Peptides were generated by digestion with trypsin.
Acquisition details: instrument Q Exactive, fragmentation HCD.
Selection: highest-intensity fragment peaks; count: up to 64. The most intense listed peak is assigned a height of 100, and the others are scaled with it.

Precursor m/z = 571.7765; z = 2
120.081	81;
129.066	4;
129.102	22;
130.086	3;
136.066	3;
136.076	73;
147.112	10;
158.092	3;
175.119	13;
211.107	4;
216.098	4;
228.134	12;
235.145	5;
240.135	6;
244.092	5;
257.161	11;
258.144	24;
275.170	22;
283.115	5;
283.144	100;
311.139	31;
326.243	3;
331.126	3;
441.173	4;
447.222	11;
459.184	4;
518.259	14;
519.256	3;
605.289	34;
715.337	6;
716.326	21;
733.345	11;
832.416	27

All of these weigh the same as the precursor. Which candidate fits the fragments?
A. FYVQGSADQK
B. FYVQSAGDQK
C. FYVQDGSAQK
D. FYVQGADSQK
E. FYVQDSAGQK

The answer is B. Count of matched b and y ions: 6 for A, 8 for B, 6 for C, 6 for D and 6 for E.

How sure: 0.99
Peak labels:
immonium F	120.081
AG internal	129.066
y(1)-18	129.102
y(1)-17	130.086
immonium Y	136.076
y(1)	147.112
QS internal	216.098
VQ internal	228.134
DQ internal	244.092
y(2)-18	257.161
y(2)-17	258.144
y(2)	275.170
a(2)	283.144
b(2)	311.139
SAGD internal	331.126
y(4)	447.222
y(5)	518.259
y(6)	605.289
y(7)-18	715.337
y(7)-17	716.326
y(7)	733.345
y(8)	832.416